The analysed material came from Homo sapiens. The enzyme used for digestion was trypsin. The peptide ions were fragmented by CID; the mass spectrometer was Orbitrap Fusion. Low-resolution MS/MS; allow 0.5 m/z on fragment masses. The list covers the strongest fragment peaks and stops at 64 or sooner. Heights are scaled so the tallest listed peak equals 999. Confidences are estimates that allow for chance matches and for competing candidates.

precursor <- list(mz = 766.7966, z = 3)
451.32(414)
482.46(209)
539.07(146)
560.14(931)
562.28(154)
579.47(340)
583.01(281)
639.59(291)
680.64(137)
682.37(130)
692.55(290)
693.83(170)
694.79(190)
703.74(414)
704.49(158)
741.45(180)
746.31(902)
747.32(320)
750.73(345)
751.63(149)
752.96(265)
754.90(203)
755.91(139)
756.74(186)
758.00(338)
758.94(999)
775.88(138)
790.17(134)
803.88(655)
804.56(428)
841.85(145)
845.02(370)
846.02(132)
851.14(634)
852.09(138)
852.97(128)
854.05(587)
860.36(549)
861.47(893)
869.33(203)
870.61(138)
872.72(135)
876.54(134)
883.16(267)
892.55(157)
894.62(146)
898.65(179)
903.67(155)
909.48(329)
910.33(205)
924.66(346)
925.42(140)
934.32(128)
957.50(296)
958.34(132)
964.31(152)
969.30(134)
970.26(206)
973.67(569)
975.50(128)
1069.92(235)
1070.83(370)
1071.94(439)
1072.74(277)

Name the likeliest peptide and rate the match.
  (+304.21)-NK(+304.21)LAELEEALQK(+304.21) - very strong, 98%

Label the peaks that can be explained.
451.32 y1 | 579.47 y2 | 583.01 b5++ | 639.59 b6++ | 692.55 y3 | 803.88 b9++ | 860.36 b10++ | 892.55 y5 | 924.66 b11++

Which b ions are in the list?
b5, b6, b9, b10 and b11.

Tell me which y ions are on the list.
y1, y2, y3 and y5.

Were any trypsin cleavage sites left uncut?
The enzyme failed to cut after K2, giving a count of 1.

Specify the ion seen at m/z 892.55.
Assignment for m/z 892.55: y5, i.e. the last 5 residues (EALQK), charge 1+.